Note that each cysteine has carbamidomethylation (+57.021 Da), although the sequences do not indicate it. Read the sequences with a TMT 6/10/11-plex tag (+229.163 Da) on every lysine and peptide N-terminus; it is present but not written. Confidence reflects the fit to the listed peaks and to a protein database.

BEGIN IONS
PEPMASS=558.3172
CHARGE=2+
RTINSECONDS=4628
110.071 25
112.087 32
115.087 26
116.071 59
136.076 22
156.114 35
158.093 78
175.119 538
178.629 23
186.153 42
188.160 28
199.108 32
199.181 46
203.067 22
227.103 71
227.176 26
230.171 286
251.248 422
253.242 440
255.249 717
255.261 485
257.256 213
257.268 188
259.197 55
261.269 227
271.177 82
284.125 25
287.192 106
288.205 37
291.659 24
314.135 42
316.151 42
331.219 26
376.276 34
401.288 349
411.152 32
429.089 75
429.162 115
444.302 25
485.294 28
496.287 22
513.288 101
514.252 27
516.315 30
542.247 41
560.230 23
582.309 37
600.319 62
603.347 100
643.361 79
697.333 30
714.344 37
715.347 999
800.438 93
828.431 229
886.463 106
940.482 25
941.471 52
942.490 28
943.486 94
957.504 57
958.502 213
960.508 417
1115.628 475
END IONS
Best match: GPESDLIR
Probability correct: 0.99
Alternatives: nothing close
Backbone bonds with an ion: 6 of 7 | Protein: Scavenger receptor class B, member 2c (A0A3Q2CKP0) | Location: 128-135 | Species: Cyprinodon variegatus | Observed mass: 1114.620 Da
Fragment annotation:
ion	m/z
y1	175.119
y2	288.205
y3	401.288
y4	516.315
y5	603.347
b1	287.192
b3	513.288
b4	600.319
b5	715.347
b6	828.431
y1-17	158.093
y2-17	271.177
b4-18	582.309
b5-18	697.333
a1	259.197
a3	485.294
a6	800.438
parent	1115.628
int. PES	314.135
int. SDL	316.151
int. PESD	429.162
int. PESDL	542.247
immonium R-17	112.087
whole tag	230.171

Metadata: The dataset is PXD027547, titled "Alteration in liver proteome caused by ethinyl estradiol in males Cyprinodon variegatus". The sample was obtained from Cyprinodon variegatus. The sample: run type: fraction series; material: liver; sex: male; TMT mix: 5 ethinyl estradiol 100 ng/L pools and 5 solvent control (DMSO) pools; time: 7 days exposure. Protease for the digest: trypsin. Instrument | LTQ Orbitrap Elite.